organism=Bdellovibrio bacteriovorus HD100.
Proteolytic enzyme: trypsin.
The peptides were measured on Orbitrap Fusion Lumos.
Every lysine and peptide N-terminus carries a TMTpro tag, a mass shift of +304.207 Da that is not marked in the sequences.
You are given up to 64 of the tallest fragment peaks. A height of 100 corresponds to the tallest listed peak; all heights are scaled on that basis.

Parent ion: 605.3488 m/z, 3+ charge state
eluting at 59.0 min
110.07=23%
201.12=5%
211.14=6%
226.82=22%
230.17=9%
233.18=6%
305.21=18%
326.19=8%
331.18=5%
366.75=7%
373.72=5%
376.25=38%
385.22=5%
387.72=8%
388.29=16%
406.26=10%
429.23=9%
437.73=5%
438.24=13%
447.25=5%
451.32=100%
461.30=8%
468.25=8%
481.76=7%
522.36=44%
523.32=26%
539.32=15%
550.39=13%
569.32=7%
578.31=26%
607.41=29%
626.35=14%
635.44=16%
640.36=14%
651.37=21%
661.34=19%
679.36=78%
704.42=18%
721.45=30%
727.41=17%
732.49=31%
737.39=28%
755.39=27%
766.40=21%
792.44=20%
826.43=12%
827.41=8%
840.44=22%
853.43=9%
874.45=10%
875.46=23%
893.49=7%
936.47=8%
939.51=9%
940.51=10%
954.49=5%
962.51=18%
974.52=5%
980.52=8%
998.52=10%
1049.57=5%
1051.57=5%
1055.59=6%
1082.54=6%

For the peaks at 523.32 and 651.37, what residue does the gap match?
Gap 128.05: glutamine (Q), residue mass 128.06.

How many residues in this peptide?
11 residues.

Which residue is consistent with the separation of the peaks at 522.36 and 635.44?
Measured gap 113.08 versus residue mass 113.08: a match to leucine or isoleucine (L/I).

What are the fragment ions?
451.32 y1+ +K, 522.36 y2+ +A, 635.44 y3+ +L, 732.49 y4+ +P, 366.75 y4++, 376.25 b1+ +A, 523.32 b2+ +F, 651.37 b3+ +Q, 766.40 b4+ +D, 853.43 b5+ +S, 954.49 b6+ +T, 1082.54 b7+ +Q, 936.47 b6-H2O+, 305.21 whole tag

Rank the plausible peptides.
AFQDSTQPLAK
Assignment confidence: 90%
Close rivals: AFQDSTQPIAK - 10%
Likely co-fragmented peptide: TYAAEVHSGFASLR, charge 3, m/z 604.99; its peaks: 569.32 b2+, 640.36 b3+, 737.39 y7+, 840.44 b5+, 874.45 y8+, 939.51 b6+